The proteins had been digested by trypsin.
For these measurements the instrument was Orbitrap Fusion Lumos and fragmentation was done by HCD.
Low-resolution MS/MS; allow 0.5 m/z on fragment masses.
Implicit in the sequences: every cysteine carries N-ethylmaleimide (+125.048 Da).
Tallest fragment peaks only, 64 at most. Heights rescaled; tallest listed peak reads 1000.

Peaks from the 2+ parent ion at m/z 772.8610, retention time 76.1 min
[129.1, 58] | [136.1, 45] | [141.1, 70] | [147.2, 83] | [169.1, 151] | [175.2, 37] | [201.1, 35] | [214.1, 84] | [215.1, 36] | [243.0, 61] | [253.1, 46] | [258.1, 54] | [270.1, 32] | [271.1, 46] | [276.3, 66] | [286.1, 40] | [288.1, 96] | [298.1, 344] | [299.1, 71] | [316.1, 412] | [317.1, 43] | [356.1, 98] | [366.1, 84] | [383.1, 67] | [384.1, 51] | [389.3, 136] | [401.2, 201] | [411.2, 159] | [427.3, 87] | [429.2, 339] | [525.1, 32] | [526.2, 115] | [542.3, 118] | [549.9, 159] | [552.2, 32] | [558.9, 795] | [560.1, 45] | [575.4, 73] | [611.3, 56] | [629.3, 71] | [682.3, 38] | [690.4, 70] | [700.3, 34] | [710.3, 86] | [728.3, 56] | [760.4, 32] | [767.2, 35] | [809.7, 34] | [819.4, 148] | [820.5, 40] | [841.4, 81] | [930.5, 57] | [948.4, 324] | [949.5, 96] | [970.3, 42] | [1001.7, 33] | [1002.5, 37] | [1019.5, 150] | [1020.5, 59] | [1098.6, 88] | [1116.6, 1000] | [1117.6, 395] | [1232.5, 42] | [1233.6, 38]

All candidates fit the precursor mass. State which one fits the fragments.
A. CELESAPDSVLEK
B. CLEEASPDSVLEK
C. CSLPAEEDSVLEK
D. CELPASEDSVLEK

Pick C, CSLPAEEDSVLEK.

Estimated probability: 99%
Peaks accounted for: 1116.6 = y10+; 558.9 = y10++; 316.1 = b2+; 1117.6 = y10+ isotope; 298.1 = b2-H2O+; 429.2 = b3+; 948.4 = y8+; 401.2 = a3+; 411.2 = b3-H2O+; 549.9 = y10-H2O++; 1019.5 = y9+; 819.4 = y7+; 389.3 = y3+; 526.2 = b4+; 288.1 = a2+; 949.5 = y8+ isotope; 1098.6 = y10-H2O+; 147.2 = y1+; 575.4 = y5+; 690.4 = y6+; 276.3 = y2+; 1020.5 = y9+ isotope; 129.1 = y1-H2O+; 930.5 = y8-H2O+; 258.1 = y2-H2O+; 970.3 = b8+; 820.5 = y7+ isotope; 1002.5 = y9-NH3+; 201.1 = a1+; 1001.7 = y9-H2O+